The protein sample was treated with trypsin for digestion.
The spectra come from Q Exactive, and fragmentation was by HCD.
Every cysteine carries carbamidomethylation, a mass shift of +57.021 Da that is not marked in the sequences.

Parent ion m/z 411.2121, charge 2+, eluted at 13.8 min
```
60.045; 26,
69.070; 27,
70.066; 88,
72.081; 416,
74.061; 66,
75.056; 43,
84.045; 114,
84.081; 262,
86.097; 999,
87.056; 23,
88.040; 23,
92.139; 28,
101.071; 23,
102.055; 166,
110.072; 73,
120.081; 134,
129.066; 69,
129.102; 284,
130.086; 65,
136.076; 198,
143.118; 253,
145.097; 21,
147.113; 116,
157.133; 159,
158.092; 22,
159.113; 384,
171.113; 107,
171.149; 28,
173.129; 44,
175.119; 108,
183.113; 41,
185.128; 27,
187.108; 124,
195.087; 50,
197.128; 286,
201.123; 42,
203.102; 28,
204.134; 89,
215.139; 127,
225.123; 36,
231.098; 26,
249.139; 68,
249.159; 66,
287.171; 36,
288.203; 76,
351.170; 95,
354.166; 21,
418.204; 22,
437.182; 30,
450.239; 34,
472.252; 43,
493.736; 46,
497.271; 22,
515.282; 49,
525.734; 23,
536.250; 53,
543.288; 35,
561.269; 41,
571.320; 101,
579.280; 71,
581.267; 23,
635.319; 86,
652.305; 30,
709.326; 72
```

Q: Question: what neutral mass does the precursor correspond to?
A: That works out to 820.410 Da: (m/z − 1.00728) × 2.

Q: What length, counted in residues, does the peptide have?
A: Residues: 7.

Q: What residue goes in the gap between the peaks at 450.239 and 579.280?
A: The gap amounts to 129.041; the matching residue is glutamate (E) at residue mass 129.043.

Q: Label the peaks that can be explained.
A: {"Imm-V": 72.081, "Imm-E-H2O": 84.045, "Imm-K-NH3": 84.081, "Imm-L/I": 86.097, "a1": 102.055, "y1-H2O": 129.102, "y1-NH3": 130.086, "y1": 147.113, "y2-NH3": 187.108, "y2": 204.134, "a2": 215.139, "b2-H2O": 225.123, "y3-CH4SO": 287.171, "y3": 351.170, "b3-H2O": 354.166, "y4": 450.239, "y5-CH4SO": 515.282, "y5-H2O": 561.269, "y5": 579.280}

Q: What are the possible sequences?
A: EIEVM[+15.9949]GK
Match confidence: 85%
Alternative assignments: SVVVM[+15.9949]DR, probability 10%
Different peptides fit this precursor.

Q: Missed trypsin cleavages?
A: The peptide contains none.